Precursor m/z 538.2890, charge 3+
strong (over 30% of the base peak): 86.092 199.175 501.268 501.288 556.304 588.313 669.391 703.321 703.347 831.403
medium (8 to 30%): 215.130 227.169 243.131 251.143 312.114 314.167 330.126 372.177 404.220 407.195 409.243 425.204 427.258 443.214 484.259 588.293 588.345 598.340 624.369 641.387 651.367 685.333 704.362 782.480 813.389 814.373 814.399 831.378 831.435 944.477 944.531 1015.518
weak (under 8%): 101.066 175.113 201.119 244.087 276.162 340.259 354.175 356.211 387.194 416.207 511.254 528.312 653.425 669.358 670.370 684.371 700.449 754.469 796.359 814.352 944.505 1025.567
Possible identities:
- LLLEEALQDSPQTR - almost certain, 99%
Modifications: none | Precursor mass error: -1.0 ppm | Intensity explained: 53% | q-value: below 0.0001 | Protein match: DCC-interacting protein 13-beta (APPL2, Q8NEU8) | Location: 7-20 | Species: Homo sapiens | Precursor neutral mass: 1611.845 Da
Fragment ions:
m/z 276.162: y2
m/z 404.220: y3
m/z 501.268: y4
m/z 251.143: y4^2
m/z 588.313: y5
m/z 703.347: y6
m/z 831.403: y7
m/z 416.207: y7^2
m/z 944.477: y8
m/z 1015.518: y9
m/z 425.204: y11^3
m/z 340.259: b3
m/z 598.340: b5
m/z 669.391: b6
m/z 782.480: b7
m/z 1025.567: b9
m/z 387.194: y3-17
m/z 484.259: y4-17
m/z 685.333: y6-18
m/z 813.389: y7-18
m/z 814.373: y7-17
m/z 407.195: y7-18^2
m/z 651.367: b6-18
m/z 641.387: a6
m/z 754.469: a7
m/z 372.177: int. LEE
m/z 443.214: int. LEEA

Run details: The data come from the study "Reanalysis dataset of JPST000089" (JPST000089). Sampled organism(s): Homo sapiens. Fibroblast protein digest analysed without prefractionation on a 2 m monolithic silica C18 capillary column, TripleTOF 5600; searched with ProteinPilot, X!Tandem and Comet against UniProt/Swiss-Prot human, 1% FDR by target-decoy. Sample conditions: strain: TIG-120; material: dermal fibroblast cells. Enzyme used for proteolysis: trypsin. Spectrometer: TripleTOF 5600.